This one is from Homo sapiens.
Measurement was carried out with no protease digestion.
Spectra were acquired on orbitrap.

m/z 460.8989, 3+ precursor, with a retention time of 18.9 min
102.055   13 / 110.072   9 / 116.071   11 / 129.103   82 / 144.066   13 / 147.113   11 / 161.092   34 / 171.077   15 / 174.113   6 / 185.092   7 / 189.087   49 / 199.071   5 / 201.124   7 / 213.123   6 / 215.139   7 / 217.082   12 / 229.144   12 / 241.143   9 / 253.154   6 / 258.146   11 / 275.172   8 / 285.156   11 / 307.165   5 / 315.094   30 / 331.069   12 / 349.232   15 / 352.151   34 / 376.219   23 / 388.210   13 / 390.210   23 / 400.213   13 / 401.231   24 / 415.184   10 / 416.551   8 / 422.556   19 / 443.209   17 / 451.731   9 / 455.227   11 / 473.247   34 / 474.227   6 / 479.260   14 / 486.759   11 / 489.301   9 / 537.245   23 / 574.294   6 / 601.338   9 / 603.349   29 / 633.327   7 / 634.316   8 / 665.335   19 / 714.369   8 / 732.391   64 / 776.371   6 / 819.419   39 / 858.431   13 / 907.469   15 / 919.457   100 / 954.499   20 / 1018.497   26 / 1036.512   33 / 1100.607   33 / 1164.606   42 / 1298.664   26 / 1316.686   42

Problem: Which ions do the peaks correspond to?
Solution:
390.210  y3
537.245  y4
665.335  y5
907.469  y7
1036.512  y8
1164.606  y9
633.327  y10²⁺
422.556  y10³⁺
217.082  b2
473.247  y4-CH4SO
601.338  y5-CH4SO
776.371  y6-H2O
1018.497  y8-H2O
1100.607  y9-CH4SO
574.294  y9-NH3²⁺
199.071  b2-H2O
189.087  a2
455.227  p-NH3³⁺
102.055  imm. E

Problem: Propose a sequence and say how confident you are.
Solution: DTKELEKM[Oxidation]TNR - 99%